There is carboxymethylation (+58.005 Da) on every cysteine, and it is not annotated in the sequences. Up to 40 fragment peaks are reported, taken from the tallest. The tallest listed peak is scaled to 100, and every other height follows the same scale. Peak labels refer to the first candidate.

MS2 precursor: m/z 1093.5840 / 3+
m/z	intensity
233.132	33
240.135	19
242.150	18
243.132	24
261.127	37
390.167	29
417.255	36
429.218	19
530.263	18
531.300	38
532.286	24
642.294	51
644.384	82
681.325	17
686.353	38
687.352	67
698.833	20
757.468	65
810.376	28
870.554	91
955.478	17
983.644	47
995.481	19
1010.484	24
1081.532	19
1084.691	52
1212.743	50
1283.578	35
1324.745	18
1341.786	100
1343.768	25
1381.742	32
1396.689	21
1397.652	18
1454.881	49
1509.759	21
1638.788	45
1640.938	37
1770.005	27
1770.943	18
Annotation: 417.255 -> y3, 531.300 -> y4, 644.384 -> y5, 757.468 -> y6, 870.554 -> y7, 983.644 -> y8, 1084.691 -> y9, 1212.743 -> y10, 1341.786 -> y11, 1454.881 -> y12, 1640.938 -> y13, 1770.005 -> y14, 261.127 -> b2, 390.167 -> b3, 681.325 -> b5, 810.376 -> b6, 1010.484 -> b8, 1081.532 -> b9, 1283.578 -> b11, 642.294 -> b11²⁺, 1396.689 -> b12, 698.833 -> b12²⁺, 1509.759 -> b13, 1638.788 -> b14, 1324.745 -> y11-NH3, 233.132 -> a2, 243.132 -> int. IE
Candidate peptides:
#1 M[Oxidation]IEKYESLASDLLEWIEQTIIILNNRK [firm]
Mods: oxidation on M1; Molecular formula: C147H240N36O46S; Bond coverage: 20 of 26; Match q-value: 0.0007; Stretches of unproven order: M1-I2, K4-Y5, S7-L8, S10-D11, N25-K27

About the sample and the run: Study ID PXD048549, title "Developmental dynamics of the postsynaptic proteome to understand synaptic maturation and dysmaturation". Species in the dataset: Callithrix jacchus and Mus musculus. Experimental condition: health: normal; time: adult; extract: postsynaptic density fraction. Digest: trypsin. Acquisition details: instrument Q Exactive HF-X, fragmentation HCD.